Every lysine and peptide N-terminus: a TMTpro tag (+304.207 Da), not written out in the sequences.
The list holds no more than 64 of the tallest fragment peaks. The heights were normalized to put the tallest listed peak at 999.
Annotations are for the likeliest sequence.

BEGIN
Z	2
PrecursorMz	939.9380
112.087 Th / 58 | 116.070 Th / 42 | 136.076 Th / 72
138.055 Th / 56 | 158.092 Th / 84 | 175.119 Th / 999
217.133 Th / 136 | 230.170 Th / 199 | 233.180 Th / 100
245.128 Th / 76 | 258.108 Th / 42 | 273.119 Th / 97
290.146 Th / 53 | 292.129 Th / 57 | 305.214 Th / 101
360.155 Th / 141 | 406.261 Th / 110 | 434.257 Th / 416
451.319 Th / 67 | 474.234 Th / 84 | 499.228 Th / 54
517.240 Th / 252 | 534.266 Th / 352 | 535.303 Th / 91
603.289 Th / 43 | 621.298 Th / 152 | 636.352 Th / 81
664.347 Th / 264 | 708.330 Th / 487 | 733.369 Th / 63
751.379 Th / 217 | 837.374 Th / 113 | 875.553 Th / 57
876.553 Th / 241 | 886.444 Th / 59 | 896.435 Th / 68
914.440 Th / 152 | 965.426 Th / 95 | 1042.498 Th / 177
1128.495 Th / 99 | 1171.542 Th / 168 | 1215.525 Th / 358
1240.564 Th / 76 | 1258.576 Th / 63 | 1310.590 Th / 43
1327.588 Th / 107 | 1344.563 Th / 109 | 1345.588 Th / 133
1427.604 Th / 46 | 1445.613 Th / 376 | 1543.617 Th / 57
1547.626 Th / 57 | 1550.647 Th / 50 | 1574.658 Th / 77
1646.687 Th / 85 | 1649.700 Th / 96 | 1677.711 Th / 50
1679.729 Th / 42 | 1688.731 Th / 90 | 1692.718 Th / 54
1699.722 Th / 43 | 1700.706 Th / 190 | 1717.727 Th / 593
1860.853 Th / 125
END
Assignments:
175.12: y1 +R
290.15: y2 +D
534.27: y4 +PF
621.30: y5 +S
708.33: y6 +S
837.37: y7 +E
965.43: y8 +Q
1128.50: y9 +Y
1215.53: y10 +S
1344.56: y11 +E
1445.61: y12 +T
434.26: b1 +E
535.30: b2 +T
664.35: b3 +E
751.38: b4 +S
914.44: b5 +Y
1042.50: b6 +Q
1171.54: b7 +E
1258.58: b8 +S
158.09: y1-NH3
273.12: y2-NH3
517.24: y4-NH3
603.29: y5-H2O
1427.60: y12-H2O
733.37: b4-H2O
896.44: b5-H2O
1240.56: b8-H2O
1327.59: b9-H2O
406.26: a1
636.35: a3
886.44: a5
217.13: int(PF-CO)
245.13: int(PF)
258.11: int(QE)
292.13: int(YQ)
360.16: int(PFD)
112.09: imm R-NH3
136.08: imm Y
305.21: whole tag
Likeliest peptide: ETESYQESSPFDR (confident)
PTMs: only the fixed ones | Calculated monoisotopic mass: 1877.8604 Da | Share of listed intensity explained: 71% | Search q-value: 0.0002 | From protein: Cas scaffolding protein family member 4 (Cass4, Q08EC4) | Residues: 609-621 | Protein's organism: Mus musculus | Order taken from the database: P10-F11

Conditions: The sample originates from Mus musculus. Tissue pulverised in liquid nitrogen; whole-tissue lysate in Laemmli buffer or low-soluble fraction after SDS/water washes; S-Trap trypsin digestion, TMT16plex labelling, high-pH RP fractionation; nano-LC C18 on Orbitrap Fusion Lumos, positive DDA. Experimental condition: strain: C57BL/6J; genotype: wild type; mixed in run: ages 6, 15, 24 and 30 months. Protein cleavage by trypsin. Mass spectrometer: Orbitrap Fusion Lumos.